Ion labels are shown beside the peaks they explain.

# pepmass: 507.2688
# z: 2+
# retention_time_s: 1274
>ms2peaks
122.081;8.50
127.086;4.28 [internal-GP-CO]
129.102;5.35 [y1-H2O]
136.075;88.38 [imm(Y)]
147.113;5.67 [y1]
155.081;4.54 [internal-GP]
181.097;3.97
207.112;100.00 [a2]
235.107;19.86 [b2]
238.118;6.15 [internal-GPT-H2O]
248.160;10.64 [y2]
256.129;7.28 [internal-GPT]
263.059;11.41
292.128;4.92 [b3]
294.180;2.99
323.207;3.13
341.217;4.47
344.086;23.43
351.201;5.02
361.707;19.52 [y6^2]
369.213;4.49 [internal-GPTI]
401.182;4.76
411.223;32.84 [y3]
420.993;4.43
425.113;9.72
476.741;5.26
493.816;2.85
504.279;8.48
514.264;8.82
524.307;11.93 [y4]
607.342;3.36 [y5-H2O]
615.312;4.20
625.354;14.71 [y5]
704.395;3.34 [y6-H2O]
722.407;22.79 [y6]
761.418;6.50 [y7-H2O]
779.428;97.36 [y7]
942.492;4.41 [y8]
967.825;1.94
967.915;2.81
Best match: AYGPTIYTK (0.99)
Modifications: none
Calculated mass: 1012.5229 Da
Precursor mass error: +0.1 ppm
Bond coverage: 8 of 8
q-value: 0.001
From protein: 26S proteasome ATPase subunit S4 (SS50377_12551, V6LRU3)
Position in protein: 115-123
Observed mass: 1012.523 Da
Order taken from the database: none

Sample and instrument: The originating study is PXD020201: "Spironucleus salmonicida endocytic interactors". The biological source of the sample is Spironucleus salmonicida. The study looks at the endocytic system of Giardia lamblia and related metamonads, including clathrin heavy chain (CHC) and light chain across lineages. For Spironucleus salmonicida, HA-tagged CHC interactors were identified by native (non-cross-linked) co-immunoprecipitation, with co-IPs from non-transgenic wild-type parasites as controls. Cleaved with trypsin. The instrument was Orbitrap Fusion Lumos.